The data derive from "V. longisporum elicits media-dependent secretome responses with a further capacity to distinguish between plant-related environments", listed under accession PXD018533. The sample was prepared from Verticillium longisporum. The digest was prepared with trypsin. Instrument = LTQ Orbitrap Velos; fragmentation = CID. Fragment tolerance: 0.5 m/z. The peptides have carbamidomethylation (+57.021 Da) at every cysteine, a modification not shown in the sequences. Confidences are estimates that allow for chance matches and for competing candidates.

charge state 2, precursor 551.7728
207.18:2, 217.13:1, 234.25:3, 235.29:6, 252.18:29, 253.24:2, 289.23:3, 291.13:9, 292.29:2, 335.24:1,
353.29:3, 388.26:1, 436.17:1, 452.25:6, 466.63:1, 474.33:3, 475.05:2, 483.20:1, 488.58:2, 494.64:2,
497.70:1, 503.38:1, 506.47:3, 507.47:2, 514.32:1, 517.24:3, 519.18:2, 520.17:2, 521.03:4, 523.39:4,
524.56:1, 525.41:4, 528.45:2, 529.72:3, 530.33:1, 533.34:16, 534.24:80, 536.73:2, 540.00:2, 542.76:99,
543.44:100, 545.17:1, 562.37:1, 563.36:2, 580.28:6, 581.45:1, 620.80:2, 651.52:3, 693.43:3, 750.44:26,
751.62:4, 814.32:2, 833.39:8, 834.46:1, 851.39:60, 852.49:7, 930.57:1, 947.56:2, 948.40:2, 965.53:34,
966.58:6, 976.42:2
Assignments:
y3 +GGR	289.23
y4 +Y	452.25
y5 +Q	580.28
y5++	291.13
y6 +L	693.43
y7 +G	750.44
y8 +T	851.39
y9 +N	965.53
b2 +HN	252.18
b3 +T	353.29
b5 +GL	523.39
b7 +QY	814.32
y8-H2O	833.39
y9-H2O	947.56
b2-H2O	234.25
prec-H2O++	542.76
b5 isotope	524.56
y5 isotope	581.45
y7 isotope	751.62
y8 isotope	852.49
y9-H2O isotope	948.40
y9 isotope	966.58
Call: HNTGLQYGGR (very strong, 99%)
Modifications: none
Theoretical neutral mass: 1101.5316 Da
Mass error: -0.5 ppm
Matched intensity: 54%
Bonds covered: 7 of 9
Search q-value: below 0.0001